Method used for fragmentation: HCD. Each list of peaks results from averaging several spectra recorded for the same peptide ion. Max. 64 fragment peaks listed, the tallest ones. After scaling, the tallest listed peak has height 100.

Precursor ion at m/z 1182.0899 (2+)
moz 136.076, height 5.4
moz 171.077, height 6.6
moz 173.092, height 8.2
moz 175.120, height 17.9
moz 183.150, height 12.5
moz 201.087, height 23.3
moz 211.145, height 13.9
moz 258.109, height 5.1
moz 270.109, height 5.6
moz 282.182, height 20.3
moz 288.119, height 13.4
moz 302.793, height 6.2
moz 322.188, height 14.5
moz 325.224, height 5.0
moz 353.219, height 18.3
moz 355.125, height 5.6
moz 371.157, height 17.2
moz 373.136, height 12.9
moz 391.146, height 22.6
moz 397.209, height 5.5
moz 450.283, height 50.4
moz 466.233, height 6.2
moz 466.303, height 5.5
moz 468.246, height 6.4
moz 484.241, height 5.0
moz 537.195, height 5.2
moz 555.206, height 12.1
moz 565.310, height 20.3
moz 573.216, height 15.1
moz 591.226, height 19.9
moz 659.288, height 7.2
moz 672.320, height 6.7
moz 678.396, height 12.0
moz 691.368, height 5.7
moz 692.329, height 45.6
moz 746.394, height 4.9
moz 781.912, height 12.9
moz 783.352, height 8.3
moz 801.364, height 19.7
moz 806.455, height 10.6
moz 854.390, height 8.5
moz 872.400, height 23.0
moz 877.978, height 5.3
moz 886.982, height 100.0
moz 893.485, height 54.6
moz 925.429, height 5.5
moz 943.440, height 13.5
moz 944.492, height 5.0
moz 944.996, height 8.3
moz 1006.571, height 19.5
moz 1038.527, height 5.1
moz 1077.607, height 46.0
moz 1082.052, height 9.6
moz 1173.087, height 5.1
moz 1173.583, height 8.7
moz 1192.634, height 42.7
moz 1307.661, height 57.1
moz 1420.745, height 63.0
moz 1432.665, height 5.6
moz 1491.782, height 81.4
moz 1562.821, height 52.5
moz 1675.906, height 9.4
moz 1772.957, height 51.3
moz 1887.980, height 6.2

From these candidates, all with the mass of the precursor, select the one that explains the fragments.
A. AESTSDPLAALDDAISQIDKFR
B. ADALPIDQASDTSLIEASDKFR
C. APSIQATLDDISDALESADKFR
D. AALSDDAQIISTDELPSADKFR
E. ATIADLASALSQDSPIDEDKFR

A (AESTSDPLAALDDAISQIDKFR).

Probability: 99%
Identified fragments:
175.120,y1
322.188,y2
450.283,y3
565.310,y4
678.396,y5
806.455,y6
893.485,y7
1006.571,y8
1077.607,y9
1192.634,y10
1307.661,y11
1420.745,y12
1491.782,y13
746.394,y13^2+
1562.821,y14
781.912,y14^2+
1675.906,y15
1772.957,y16
886.982,y16^2+
1887.980,y17
944.492,y17^2+
1038.527,y19^2+
1082.052,y20^2+
201.087,b2
288.119,b3
591.226,b6
801.364,b8
872.400,b9
943.440,b10
877.978,y16-H2O^2+
270.109,b3-H2O
371.157,b4-H2O
573.216,b6-H2O
783.352,b8-H2O
854.390,b9-H2O
925.429,b10-H2O
173.092,a2
1173.087,precursor-H2O^2+
1173.583,precursor-NH3^2+
183.150,internal PL-CO
211.145,internal PL
282.182,internal PLA
353.219,internal PLAA
391.146,internal STSD
397.209,internal DPLA
466.303,internal PLAAL
944.996,y17^2+ isotope